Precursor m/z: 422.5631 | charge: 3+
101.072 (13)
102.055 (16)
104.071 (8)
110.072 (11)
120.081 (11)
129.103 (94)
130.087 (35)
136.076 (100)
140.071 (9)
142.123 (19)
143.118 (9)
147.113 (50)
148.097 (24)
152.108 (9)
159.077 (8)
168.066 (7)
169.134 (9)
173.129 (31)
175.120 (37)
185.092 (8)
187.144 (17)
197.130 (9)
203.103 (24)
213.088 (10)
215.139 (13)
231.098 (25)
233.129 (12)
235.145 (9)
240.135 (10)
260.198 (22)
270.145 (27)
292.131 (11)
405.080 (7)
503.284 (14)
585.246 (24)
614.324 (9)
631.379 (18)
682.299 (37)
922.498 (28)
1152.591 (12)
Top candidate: LTEYQKNELK
Reliability: 0.99
Modified residues: none
Chemical formula: C56H92N14O19
Calculated mass: 1264.6663 Da
Error: +0.9 ppm
Share of listed intensity explained: 52%
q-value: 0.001
From protein: Midasin (MDN1, Q9NU22)
Protein positions: 1678-1687
Order not fixed by the main ion series: Y4-Q5, N7-E8
Fragment ions: 101.07 [imm. Q], 102.06 [imm. E], 129.10 [y1-H2O], 130.09 [y1-NH3], 136.08 [imm. Y], 147.11 [y1], 187.14 [a2], 197.13 [b2-H2O], 215.14 [b2], 260.20 [y2], 503.28 [y4], 631.38 [y5], 922.50 [y7], 1152.59 [y9]

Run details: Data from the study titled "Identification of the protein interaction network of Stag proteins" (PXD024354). The sample was prepared from Homo sapiens. Sample details: strain: HCT116 RAD21-mAID-mClover OsTIR1; material: chromatin-bound protein immunoprecipitate. The digestion used trypsin. Tandem mass spectra were obtained on Q Exactive. The peak lists were processed by MaxQuant, which moves fragments of known charge to their 1+ m/z.